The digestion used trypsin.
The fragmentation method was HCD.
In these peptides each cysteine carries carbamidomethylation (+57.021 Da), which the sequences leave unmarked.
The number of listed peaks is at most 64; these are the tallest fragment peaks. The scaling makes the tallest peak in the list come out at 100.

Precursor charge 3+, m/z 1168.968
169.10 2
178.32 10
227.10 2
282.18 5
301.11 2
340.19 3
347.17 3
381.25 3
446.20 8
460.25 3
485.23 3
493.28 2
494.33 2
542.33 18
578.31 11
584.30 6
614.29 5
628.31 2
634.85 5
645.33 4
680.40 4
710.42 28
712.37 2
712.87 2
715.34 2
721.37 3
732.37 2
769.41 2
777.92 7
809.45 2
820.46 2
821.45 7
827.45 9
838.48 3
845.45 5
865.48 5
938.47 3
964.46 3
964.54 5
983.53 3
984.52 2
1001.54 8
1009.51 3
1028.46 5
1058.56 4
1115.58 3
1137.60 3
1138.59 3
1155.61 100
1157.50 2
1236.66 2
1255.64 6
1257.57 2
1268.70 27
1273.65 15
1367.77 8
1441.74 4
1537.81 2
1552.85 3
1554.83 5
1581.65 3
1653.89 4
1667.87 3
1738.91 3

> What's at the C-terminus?
K, lysine.

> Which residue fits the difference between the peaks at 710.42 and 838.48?
A difference of 128.06 is observed; it matches glutamine (Q), residue mass 128.06.

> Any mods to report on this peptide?
No, none.

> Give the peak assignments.
542.33 -> y5 | 710.42 -> y7 | 838.48 -> y8 | 1058.56 -> y10 | 1155.61 -> y11 | 578.31 -> y11^2 | 1268.70 -> y12 | 634.85 -> y12^2 | 1367.77 -> y13 | 1552.85 -> y15 | 1667.87 -> y16 | 1738.91 -> y17 | 347.17 -> b3 | 460.25 -> b4 | 645.33 -> b6 | 732.37 -> b7 | 845.45 -> b8 | 1001.54 -> b10 | 1115.58 -> b11 | 1273.65 -> b13 | 1441.74 -> b15 | 1554.83 -> b16 | 1653.89 -> b17 | 821.45 -> y8-NH3 | 1138.59 -> y11-NH3 | 628.31 -> b6-NH3 | 715.34 -> b7-NH3 | 827.45 -> b8-H2O | 983.53 -> b10-H2O | 984.52 -> b10-NH3 | 1255.64 -> b13-H2O | 1537.81 -> b16-NH3 | 169.10 -> internal PA | 282.18 -> internal PAI | 301.11 -> internal DGQ | 381.25 -> internal PAIV | 446.20 -> internal PGYQ | 493.28 -> internal PAPQV | 494.33 -> internal PAIVL | 614.29 -> internal PGYQPA

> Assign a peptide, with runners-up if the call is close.
QFALGQSIGVNGTPAIVLADGQVIPGYQPAPQVAK
Est. probability: 0.98

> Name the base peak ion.
m/z 1155.61 is due to y11, that is, the last 11 residues (PGYQPAPQVAK), charge 1+.